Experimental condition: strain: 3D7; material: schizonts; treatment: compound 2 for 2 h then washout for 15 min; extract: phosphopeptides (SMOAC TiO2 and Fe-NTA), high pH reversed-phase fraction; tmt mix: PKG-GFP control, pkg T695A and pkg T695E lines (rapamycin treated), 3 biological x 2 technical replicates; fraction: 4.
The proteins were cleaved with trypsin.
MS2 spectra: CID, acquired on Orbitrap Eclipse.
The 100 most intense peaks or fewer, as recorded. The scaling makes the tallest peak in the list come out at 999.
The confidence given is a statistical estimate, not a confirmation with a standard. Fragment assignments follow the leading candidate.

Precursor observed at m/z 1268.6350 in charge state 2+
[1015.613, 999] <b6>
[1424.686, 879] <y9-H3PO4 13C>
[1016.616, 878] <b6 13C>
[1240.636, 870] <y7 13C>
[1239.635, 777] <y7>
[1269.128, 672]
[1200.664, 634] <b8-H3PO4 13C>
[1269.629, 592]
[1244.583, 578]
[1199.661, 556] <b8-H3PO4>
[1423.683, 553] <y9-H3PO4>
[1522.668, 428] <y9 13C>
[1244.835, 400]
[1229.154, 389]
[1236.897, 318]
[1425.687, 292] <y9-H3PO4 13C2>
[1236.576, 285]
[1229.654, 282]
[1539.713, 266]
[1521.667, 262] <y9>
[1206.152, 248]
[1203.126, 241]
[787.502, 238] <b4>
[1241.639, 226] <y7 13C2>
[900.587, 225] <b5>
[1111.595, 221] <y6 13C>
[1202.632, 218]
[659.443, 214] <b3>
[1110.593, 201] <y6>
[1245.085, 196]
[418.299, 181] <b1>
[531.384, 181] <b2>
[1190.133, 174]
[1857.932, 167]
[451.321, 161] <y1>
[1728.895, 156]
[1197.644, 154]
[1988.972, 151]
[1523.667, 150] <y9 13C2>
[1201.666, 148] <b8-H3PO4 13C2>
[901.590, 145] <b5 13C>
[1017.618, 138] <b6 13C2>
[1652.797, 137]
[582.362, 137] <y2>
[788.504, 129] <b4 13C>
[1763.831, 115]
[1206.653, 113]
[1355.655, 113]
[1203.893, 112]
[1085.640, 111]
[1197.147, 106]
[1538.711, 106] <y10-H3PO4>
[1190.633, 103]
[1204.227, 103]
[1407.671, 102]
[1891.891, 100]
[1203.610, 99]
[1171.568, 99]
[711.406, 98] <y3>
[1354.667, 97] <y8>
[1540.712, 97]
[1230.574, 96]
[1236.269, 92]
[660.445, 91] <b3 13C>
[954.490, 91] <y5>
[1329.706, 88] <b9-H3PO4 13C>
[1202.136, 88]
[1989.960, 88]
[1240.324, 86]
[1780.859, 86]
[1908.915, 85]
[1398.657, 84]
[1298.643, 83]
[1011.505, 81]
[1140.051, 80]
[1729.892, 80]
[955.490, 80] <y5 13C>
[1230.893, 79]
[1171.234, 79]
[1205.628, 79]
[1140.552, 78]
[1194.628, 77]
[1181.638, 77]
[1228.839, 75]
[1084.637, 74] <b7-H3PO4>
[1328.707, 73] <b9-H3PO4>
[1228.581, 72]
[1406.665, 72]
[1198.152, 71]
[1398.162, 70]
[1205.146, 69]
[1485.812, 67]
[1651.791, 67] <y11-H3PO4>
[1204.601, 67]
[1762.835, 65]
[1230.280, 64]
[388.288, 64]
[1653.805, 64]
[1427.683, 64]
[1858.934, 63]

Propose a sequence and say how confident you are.
[TMTpro]-LLQQIDS[Phospho]DERNEEMK[TMTpro] (confidence 99%)

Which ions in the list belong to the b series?
b1, b2, b3, b4, b5 and b6.